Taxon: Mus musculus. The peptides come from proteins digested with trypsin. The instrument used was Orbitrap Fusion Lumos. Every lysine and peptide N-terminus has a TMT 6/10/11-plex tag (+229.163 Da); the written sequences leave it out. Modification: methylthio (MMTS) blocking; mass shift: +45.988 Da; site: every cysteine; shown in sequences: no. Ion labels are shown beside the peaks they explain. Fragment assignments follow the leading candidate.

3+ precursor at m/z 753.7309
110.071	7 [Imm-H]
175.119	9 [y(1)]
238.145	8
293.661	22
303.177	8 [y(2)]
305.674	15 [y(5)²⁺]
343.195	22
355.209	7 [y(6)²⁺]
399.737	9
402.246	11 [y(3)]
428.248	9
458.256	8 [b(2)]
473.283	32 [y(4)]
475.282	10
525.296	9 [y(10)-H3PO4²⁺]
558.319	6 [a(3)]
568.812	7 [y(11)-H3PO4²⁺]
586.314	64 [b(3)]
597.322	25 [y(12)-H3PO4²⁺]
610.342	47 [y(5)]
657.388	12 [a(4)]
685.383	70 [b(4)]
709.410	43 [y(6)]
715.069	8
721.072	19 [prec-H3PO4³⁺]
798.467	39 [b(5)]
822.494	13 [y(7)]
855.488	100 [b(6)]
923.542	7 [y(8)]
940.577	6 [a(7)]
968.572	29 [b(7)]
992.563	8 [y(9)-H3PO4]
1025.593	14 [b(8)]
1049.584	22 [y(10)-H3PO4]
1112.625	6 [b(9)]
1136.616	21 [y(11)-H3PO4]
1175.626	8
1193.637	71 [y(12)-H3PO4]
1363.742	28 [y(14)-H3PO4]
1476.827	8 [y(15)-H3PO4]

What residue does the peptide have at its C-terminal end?
R, arginine.

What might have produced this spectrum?
* NNQVLGIGSGS(+79.97)TIVHAVQR - 95%

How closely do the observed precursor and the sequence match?
-1.2 ppm, based on a calculated m/z of 753.7318.

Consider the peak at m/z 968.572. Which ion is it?
m/z 968.572: b(7), the first 7 residues (NNQVLGI), charge 1+.

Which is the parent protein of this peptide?
Ribose-5-phosphate isomerase (Rpia, P47968), residues 89 to 107.

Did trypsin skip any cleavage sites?
None present.